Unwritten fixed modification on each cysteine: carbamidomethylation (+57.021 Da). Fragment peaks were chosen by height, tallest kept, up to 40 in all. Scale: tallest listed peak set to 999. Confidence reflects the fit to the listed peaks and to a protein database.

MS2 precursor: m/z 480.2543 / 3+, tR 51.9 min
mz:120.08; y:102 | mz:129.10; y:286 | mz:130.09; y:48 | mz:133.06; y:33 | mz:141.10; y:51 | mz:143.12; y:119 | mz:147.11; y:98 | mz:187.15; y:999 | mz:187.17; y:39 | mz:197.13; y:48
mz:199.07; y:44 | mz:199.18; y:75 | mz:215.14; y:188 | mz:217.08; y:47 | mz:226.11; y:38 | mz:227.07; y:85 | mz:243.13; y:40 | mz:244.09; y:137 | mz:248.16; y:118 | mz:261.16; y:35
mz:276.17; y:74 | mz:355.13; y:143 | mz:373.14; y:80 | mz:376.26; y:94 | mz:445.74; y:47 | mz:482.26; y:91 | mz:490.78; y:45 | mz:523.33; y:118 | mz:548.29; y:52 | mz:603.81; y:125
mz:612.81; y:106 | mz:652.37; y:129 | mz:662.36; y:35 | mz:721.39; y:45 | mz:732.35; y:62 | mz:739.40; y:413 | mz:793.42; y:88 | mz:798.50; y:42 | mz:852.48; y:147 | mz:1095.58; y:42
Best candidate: TLEDQLSEFKTK
Conf.: secure
Close rivals: none found
Mods: none
Molecular formula: C63H103N15O23
Theoretical neutral mass: 1437.7351 Da
Precursor mass error: +4.1 ppm
Intensity explained: 84%
Residues the ladder does not order: T1-L2
Fragment ions:
120.08 imm. F
129.10 y1-H2O
130.09 y1-NH3
147.11 y1
187.15 a2
197.13 b2-H2O
199.07 internal SE-H2O
215.14 b2
217.08 internal SE
243.13 internal LE
244.09 internal DQ
248.16 y2
276.17 internal FK
355.13 internal EDQ-H2O
373.14 internal EDQ
376.26 y3
482.26 y8-NH3(2+)
490.78 y8(2+)
523.33 y4
548.29 y9(2+)
603.81 y10-H2O(2+)
612.81 y10(2+)
652.37 y5
721.39 y6-H2O
739.40 y6
852.48 y7
1095.58 y9

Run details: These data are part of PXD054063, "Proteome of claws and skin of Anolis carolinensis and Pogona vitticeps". Species in the dataset: Anolis carolinensis and Pogona vitticeps. The study tests whether genes linked to claws (hair keratin homologs and epidermal differentiation complex genes EDYM1 and EDCCs) are expressed as proteins in lizard claws. Claws or claw-bearing toes and skin of the green anole and bearded dragon were compared by shotgun proteomics. Experimental condition: material: back skin. The proteins underwent trypsin digestion. Spectra were recorded on Orbitrap Exploris 480 using HCD fragmentation.